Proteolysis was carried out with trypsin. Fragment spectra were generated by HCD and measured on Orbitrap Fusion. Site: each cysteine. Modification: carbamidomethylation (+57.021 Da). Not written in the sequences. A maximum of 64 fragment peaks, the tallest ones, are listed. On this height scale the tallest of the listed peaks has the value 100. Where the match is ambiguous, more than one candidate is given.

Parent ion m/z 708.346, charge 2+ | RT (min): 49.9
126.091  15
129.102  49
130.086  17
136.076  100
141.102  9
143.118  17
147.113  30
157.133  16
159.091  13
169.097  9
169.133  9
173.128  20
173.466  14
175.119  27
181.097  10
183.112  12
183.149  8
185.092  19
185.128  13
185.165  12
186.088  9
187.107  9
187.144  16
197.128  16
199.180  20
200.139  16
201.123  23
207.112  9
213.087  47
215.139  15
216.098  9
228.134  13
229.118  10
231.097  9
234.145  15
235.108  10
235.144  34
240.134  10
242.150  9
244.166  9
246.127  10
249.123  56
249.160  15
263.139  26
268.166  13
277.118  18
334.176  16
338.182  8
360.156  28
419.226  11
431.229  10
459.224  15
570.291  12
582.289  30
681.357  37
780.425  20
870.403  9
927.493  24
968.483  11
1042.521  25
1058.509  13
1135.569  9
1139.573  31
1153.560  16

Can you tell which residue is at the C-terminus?
Lysine, written K.

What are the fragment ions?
{"147.113": "y1", "234.145": "y2", "419.226": "y4", "582.289": "y5", "681.357": "y6", "780.425": "y7", "927.493": "y8", "1042.521": "y9", "1139.573": "y10", "570.291": "y10++", "277.118": "b2", "129.102": "y1-H2O", "130.086": "y1-NH3", "249.123": "a2", "360.156": "int. PDF", "459.224": "int. PDFV", "136.076": "imm. Y"}

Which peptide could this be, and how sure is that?
- FEPDFVVYNASK, probability 99%

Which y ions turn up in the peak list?
y1, y2, y4, y5, y6, y7, y8, y9 and y10.

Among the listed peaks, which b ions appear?
b2.

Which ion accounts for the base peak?
mz=136.076; ion=imm. Y; description=the immonium ion of tyrosine